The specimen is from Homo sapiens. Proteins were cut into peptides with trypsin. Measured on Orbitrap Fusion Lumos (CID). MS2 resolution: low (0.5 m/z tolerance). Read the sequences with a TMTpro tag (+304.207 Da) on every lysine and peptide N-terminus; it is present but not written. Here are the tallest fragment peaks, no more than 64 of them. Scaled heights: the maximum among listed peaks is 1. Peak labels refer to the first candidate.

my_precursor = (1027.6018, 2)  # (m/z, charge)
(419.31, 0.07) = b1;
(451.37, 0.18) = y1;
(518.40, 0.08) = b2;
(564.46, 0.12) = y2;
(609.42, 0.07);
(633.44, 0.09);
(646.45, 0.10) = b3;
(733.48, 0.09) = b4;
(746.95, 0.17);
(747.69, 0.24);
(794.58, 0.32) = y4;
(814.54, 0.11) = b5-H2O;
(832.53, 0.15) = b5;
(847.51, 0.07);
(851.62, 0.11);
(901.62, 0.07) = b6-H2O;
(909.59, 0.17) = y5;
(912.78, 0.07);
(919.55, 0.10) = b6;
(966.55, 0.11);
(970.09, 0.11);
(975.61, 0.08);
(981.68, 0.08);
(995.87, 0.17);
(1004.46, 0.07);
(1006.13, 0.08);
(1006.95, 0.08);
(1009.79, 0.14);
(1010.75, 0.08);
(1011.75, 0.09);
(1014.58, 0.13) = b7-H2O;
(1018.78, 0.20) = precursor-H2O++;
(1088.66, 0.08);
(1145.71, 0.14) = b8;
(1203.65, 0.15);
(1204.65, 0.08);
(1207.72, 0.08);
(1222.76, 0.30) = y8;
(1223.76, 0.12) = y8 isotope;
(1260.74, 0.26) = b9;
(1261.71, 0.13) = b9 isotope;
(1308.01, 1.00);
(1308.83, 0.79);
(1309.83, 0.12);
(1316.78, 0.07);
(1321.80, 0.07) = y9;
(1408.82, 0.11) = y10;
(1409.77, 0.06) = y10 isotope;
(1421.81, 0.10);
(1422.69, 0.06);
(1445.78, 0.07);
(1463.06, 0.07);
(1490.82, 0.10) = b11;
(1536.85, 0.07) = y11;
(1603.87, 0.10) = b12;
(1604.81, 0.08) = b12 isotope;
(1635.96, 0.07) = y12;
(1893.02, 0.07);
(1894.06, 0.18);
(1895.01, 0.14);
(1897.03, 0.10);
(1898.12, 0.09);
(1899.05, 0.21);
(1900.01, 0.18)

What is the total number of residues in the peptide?
It has 13 residues.

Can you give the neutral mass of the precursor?
2053.189 Da, obtained as 2 × (m/z − 1.00728).

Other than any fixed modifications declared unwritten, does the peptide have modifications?
Nope.

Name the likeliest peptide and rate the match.
NVQSVSIIDTELK (very strong, 99%)

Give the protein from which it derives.
Pachytene checkpoint protein 2 homolog (TRIP13, Q15645), residues 69 to 81.